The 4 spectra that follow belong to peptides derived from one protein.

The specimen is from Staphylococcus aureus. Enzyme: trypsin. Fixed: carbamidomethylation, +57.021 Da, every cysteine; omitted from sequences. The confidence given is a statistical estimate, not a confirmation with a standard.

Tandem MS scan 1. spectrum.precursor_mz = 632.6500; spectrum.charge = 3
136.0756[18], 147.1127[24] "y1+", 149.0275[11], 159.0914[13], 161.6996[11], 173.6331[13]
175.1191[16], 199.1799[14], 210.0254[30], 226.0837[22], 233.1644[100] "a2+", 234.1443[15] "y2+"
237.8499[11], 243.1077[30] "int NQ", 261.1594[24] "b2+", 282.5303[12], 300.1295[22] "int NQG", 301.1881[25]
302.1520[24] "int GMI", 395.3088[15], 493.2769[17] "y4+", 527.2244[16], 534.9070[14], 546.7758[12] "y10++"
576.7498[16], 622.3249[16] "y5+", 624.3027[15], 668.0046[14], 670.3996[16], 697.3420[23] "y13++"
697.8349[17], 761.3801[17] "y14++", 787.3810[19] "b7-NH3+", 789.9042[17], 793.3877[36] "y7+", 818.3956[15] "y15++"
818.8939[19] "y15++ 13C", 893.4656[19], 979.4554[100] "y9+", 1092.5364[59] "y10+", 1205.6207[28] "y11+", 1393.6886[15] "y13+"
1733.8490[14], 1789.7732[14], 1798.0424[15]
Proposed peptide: LFNQGMILGEGNEKMSK (99%)

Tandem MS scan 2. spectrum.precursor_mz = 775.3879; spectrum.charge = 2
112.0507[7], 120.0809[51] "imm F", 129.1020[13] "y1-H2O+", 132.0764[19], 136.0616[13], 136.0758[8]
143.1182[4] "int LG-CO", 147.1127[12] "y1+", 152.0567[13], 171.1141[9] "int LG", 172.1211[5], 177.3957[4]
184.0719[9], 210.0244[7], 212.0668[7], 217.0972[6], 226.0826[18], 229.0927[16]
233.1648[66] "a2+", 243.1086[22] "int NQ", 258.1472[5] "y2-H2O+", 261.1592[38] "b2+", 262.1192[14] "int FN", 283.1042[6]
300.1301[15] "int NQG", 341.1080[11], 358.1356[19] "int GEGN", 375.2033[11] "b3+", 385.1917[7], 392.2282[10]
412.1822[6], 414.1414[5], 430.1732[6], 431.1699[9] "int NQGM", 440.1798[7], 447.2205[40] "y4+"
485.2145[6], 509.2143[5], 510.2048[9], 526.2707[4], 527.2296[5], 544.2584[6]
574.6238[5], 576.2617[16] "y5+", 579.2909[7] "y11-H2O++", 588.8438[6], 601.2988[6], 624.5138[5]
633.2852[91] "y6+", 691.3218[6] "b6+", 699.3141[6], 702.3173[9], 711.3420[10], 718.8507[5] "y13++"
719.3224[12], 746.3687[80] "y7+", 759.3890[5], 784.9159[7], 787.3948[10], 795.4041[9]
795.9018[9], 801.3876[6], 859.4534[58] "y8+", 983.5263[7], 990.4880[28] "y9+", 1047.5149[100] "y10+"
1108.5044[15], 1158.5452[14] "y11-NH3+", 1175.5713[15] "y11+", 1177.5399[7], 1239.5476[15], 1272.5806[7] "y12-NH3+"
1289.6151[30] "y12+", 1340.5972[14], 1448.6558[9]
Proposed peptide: LFNQGMILGEGNEK (99%)

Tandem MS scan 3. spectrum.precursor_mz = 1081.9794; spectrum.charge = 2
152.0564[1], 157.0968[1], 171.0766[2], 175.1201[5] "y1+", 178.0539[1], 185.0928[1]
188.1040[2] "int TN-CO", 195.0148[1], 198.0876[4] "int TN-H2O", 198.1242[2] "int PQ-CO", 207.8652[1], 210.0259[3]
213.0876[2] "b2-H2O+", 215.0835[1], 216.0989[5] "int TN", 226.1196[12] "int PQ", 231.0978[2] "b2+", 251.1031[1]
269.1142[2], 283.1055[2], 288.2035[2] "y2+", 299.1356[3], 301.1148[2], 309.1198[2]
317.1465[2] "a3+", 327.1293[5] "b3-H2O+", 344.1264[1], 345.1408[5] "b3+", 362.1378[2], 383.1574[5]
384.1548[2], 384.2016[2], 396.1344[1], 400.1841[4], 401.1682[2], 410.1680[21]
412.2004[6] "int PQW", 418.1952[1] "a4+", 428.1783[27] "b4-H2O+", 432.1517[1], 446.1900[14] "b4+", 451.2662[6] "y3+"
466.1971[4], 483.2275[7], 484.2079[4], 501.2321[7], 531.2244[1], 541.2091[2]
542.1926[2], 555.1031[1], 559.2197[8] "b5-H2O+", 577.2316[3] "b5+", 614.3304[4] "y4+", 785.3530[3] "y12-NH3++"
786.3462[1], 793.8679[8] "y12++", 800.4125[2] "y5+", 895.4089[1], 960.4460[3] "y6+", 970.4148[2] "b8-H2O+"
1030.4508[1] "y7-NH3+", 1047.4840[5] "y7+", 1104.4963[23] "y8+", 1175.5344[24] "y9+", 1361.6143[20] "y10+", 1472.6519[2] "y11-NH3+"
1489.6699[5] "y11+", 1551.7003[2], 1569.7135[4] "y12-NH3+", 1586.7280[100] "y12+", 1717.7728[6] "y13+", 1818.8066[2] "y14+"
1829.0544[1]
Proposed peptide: ETNTMPQWAGSCWYYLR (99%)

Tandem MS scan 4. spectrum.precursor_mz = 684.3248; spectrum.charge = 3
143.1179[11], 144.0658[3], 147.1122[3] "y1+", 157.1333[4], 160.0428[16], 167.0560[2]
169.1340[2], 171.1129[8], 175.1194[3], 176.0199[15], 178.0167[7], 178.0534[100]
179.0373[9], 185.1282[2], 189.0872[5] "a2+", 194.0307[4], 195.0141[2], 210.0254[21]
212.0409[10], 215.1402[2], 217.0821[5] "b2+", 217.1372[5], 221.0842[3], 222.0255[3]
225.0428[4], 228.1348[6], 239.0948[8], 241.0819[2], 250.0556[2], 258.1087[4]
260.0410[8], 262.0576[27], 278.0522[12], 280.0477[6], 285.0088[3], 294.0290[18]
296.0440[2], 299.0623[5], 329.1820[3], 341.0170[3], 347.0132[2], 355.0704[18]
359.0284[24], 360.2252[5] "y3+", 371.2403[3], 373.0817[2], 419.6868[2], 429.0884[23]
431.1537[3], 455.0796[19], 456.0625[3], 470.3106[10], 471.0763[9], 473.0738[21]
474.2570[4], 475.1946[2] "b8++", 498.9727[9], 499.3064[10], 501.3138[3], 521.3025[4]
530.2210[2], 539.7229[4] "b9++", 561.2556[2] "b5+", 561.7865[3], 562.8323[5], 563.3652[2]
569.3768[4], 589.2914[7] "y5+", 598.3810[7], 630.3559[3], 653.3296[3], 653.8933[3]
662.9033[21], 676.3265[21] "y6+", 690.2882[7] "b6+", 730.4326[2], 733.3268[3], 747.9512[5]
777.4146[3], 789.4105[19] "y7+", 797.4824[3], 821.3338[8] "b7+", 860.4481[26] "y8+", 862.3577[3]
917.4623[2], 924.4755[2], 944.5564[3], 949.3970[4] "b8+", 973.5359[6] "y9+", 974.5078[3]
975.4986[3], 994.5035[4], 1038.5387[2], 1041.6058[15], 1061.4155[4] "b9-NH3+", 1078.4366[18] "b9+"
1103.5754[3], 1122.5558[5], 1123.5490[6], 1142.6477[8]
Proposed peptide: DTSKEEMQEIALSNDNVK (99%)

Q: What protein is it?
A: Leucine--tRNA ligase (leuS, P67512).

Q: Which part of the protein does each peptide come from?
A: ETNTMPQWAGSCWYYLR (486-502), LFNQGMILGEGNEK (563-576), LFNQGMILGEGNEKMSK (563-579), DTSKEEMQEIALSNDNVK (763-780).

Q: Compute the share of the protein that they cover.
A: They cover 6% of the protein, 52 of its 804 residues.